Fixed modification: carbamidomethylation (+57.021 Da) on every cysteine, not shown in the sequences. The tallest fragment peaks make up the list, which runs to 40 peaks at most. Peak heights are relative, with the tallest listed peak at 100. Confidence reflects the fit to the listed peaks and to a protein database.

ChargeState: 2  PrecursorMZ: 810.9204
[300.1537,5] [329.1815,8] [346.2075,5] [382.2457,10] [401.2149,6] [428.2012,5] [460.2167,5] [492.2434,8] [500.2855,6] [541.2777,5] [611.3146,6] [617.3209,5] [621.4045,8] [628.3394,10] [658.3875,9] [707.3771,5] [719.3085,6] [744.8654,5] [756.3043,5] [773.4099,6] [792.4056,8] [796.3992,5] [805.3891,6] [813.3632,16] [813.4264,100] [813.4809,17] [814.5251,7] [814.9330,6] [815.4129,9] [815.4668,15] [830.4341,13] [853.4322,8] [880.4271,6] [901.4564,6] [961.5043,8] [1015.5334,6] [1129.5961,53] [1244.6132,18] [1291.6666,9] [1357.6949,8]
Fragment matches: 401.2149 y3 +PER | 500.2855 y4 +V | 628.3394 y6 +GA | 961.5043 y9 +GYL | 1129.5961 y11 +PA | 329.1815 b3 +SLQ | 492.2434 b4 +Y | 880.4271 b8 | 611.3146 y6-17 | 1015.5334 y10-17 | 460.2167 internal QYPA
Best hit: SLQYPAGYLGAVPER (confidence 99%)
PTMs: none
Molecular formula: C74H113N19O22
Theoretical neutral mass: 1619.8308 Da
Share of listed intensity explained: 27%
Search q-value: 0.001
Measured neutral mass: 1619.826 Da
Termini: one end was not made by the enzyme

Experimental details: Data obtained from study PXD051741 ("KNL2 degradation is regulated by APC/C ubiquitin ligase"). In terms of species, the sample is from Arabidopsis thaliana. Experimental condition: extract: IgG bead affinity purification, in-gel tryptic digest. Digested with trypsin. For these measurements the instrument was maXis.